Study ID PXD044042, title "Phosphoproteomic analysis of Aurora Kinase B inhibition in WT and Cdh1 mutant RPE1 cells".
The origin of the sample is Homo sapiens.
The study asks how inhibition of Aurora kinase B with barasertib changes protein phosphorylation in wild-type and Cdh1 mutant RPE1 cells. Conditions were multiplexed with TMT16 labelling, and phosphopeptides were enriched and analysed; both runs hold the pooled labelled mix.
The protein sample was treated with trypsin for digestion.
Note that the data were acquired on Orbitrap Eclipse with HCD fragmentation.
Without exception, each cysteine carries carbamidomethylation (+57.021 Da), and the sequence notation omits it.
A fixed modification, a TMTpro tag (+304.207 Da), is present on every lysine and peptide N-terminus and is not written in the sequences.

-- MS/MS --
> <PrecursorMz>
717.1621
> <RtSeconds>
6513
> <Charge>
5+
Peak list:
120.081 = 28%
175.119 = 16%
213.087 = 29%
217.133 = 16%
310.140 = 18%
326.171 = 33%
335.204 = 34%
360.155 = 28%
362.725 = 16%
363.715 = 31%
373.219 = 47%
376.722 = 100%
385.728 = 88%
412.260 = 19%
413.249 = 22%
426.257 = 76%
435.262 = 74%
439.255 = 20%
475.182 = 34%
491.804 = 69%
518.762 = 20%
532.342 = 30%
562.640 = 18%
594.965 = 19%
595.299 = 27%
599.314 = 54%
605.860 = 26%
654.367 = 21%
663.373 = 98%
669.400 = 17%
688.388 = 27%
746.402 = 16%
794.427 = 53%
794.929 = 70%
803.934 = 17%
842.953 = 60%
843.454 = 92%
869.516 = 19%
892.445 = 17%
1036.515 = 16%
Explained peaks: 175.119 is y1 +R | 373.219 is y3 +PT | 599.314 is y5 +PE | 594.965 is y15(3+) | 532.342 is b2 +IN | 669.400 is b3 +H | 335.204 is b3(2+) | 385.728 is b4(2+) +T | 869.516 is b5 +V | 435.262 is b5(2+) | 491.804 is b6(2+) +I | 605.860 is b8(2+) +LD | 663.373 is b9(2+) +D | 842.953 is b12(2+) +PFD | 1036.515 is y9-98 | 518.762 is y9-98(2+) | 688.388 is y12-98(2+) | 794.427 is y14-98(2+) | 376.722 is b4-18(2+) | 426.257 is b5-18(2+) | 654.367 is b9-18(2+) | 213.087 is internal DP | 310.140 is internal DPP | 326.171 is internal PDL | 360.155 is internal DPF | 439.255 is internal PDLL | 475.182 is internal DDPF | 120.081 is immonium F | 595.299 is y15(3+) M+1 | 794.929 is y14-98(2+) M+1 | 843.454 is b12(2+) M+1
Potential peptides:
#1 INHTVILDDPFDDPPDLLIPDRS[+79.9663]PEPTR, 99%
Mods: phosphorylation on S23
Theoretical neutral mass: 3580.7775 Da
Precursor mass error: -1.0 ppm
Bond coverage: 12 of 27
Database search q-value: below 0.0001
Organism: Homo sapiens
Neutral mass: 3580.774 Da